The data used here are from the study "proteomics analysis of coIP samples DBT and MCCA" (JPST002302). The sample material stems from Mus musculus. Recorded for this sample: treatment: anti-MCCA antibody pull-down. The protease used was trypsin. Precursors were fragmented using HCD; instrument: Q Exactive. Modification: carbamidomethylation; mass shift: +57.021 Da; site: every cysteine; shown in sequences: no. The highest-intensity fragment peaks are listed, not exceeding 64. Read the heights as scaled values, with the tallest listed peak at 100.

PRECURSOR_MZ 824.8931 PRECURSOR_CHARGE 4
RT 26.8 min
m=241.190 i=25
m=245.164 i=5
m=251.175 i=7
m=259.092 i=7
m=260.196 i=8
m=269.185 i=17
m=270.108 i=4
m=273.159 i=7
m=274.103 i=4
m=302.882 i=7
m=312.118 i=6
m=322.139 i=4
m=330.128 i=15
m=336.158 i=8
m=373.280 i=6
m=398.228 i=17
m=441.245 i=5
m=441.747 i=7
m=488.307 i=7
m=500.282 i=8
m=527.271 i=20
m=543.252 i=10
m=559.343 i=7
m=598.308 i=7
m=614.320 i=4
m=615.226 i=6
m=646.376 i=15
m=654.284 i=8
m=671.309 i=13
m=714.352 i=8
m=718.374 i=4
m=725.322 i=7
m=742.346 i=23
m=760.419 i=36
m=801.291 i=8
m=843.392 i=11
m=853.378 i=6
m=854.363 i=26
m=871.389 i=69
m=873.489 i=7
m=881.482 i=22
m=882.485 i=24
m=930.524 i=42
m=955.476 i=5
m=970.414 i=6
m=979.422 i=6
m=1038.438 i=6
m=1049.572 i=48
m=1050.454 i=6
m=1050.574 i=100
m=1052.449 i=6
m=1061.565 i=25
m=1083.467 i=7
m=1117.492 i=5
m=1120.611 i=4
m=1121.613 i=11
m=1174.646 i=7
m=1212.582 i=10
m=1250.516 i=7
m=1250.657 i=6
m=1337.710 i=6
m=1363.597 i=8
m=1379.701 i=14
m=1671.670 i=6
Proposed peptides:
#1 QREEQAEPDGTEVADKAGYLM(+15.99)GLNSAEMLK: 0.45
#2 QREEQAEPDGTEVADKAGYLMGLNSAEM(+15.99)LK: 0.15
#3 something unlisted: 0.40
Ion assignments under the best match:
m=241.190 i=25 (unassigned)
m=245.164 i=5 (unassigned)
m=251.175 i=7 (unassigned)
m=259.092 i=7 (unassigned)
m=260.196 i=8 (y2)
m=269.185 i=17 (unassigned)
m=270.108 i=4 (internal-PDG)
m=273.159 i=7 (unassigned)
m=274.103 i=4 (internal-DGT)
m=302.882 i=7 (unassigned)
m=312.118 i=6 (unassigned)
m=322.139 i=4 (unassigned)
m=330.128 i=15 (unassigned)
m=336.158 i=8 (b5^2+)
m=373.280 i=6 (unassigned)
m=398.228 i=17 (unassigned)
m=441.245 i=5 (unassigned)
m=441.747 i=7 (unassigned)
m=488.307 i=7 (unassigned)
m=500.282 i=8 (unassigned)
m=527.271 i=20 (unassigned)
m=543.252 i=10 (b4)
m=559.343 i=7 (unassigned)
m=598.308 i=7 (unassigned)
m=614.320 i=4 (unassigned)
m=615.226 i=6 (unassigned)
m=646.376 i=15 (unassigned)
m=654.284 i=8 (b5-NH3)
m=671.309 i=13 (b5)
m=714.352 i=8 (a6)
m=718.374 i=4 (unassigned)
m=725.322 i=7 (b6-NH3)
m=742.346 i=23 (b6)
m=760.419 i=36 (unassigned)
m=801.291 i=8 (unassigned)
m=843.392 i=11 (a7)
m=853.378 i=6 (b7-H2O)
m=854.363 i=26 (b7-NH3)
m=871.389 i=69 (b7)
m=873.489 i=7 (unassigned)
m=881.482 i=22 (unassigned)
m=882.485 i=24 (unassigned)
m=930.524 i=42 (unassigned)
m=955.476 i=5 (y18-NH3^2+)
m=970.414 i=6 (unassigned)
m=979.422 i=6 (unassigned)
m=1038.438 i=6 (unassigned)
m=1049.572 i=48 (unassigned)
m=1050.454 i=6 (unassigned)
m=1050.574 i=100 (unassigned)
m=1052.449 i=6 (unassigned)
m=1061.565 i=25 (unassigned)
m=1083.467 i=7 (b9)
m=1117.492 i=5 (unassigned)
m=1120.611 i=4 (unassigned)
m=1121.613 i=11 (unassigned)
m=1174.646 i=7 (unassigned)
m=1212.582 i=10 (unassigned)
m=1250.516 i=7 (unassigned)
m=1250.657 i=6 (unassigned)
m=1337.710 i=6 (unassigned)
m=1363.597 i=8 (unassigned)
m=1379.701 i=14 (unassigned)
m=1671.670 i=6 (unassigned)